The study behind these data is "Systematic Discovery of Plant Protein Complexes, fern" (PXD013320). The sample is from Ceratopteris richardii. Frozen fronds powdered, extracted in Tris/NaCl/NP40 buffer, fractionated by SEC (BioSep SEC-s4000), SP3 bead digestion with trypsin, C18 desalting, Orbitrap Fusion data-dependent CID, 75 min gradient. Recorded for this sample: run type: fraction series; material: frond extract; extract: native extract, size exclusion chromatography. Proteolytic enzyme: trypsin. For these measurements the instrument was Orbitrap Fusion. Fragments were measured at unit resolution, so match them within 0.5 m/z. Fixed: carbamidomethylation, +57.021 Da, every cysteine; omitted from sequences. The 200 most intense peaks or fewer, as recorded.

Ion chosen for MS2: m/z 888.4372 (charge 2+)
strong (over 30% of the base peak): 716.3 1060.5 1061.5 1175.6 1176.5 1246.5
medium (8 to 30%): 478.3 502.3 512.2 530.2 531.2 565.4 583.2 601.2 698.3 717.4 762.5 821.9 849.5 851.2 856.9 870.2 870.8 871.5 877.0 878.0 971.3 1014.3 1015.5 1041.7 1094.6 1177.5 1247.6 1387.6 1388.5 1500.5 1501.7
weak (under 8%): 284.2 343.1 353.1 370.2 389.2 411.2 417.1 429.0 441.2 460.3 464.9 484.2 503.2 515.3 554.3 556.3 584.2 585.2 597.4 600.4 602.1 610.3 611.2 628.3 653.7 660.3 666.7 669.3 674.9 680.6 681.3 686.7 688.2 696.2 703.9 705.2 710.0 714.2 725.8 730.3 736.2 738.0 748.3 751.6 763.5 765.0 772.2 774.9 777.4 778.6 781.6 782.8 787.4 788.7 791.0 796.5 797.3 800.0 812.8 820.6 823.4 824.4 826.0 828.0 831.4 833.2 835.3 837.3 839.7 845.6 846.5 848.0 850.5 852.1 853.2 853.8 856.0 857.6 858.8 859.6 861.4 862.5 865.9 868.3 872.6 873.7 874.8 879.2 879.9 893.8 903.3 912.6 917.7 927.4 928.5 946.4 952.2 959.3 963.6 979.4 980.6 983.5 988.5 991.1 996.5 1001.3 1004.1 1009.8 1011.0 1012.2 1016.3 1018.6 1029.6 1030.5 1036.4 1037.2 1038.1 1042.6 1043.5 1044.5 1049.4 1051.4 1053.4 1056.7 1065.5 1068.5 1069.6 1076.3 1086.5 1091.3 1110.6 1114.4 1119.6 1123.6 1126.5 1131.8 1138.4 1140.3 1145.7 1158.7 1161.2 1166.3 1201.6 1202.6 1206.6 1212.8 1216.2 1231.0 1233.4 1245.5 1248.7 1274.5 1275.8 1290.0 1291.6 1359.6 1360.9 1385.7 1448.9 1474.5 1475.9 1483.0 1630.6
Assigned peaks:
y4	502.3
y6	762.5
y7	849.5
y9	1060.5
y10	1175.6
y11	1246.5
b4	417.1
b5	530.2
b6	601.2
b7	716.3
b9	927.4
b10	1014.3
b12	1274.5
b13	1387.6
y7-H2O	831.4
y8-NH3	946.4
b3-H2O	284.2
b5-H2O	512.2
b6-H2O	583.2
b7-H2O	698.3
y4 isotope	503.2
b6-H2O isotope	584.2
b6 isotope	602.1
b7 isotope	717.4
y6 isotope	763.5
y7 isotope	850.5
b9 isotope	928.5
y9 isotope	1061.5
y10 isotope	1176.5
y11 isotope	1247.6
b13 isotope	1388.5
Sequences that fit:
  SDVDLADPNSPYIIEK: confident
PTMs: none; Chemical formula: C78H122N18O29; Error: -1.5 ppm; Intensity explained: 41%; Observed mass: 1774.860 Da; Order not shown by the fragments: S1-D4, P8-N9, P11-Y12, I14-K16